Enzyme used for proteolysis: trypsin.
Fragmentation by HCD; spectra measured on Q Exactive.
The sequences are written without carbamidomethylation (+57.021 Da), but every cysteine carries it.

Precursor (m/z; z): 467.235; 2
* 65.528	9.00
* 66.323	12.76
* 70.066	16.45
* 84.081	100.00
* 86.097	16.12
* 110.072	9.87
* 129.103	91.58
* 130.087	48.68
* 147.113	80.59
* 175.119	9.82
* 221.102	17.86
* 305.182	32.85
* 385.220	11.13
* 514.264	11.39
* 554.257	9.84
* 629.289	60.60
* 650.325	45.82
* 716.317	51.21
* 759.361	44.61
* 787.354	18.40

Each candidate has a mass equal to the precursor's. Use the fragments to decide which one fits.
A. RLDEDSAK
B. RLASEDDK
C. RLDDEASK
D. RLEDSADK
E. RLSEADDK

Option A, RLDEDSAK. Counting the matched b and y ions gives 7 for A, 2 for B, 5 for C, 3 for D and 2 for E.

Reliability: 0.99
Peak assignments: 84.08 (immonium K-NH3); 129.10 (y1-H2O); 147.11 (y1); 629.29 (b5); 716.32 (b6); 130.09 (y1-NH3); 759.36 (a7); 305.18 (y3); 787.35 (b7); 86.10 (immonium L/I); 514.26 (b4); 385.22 (b3)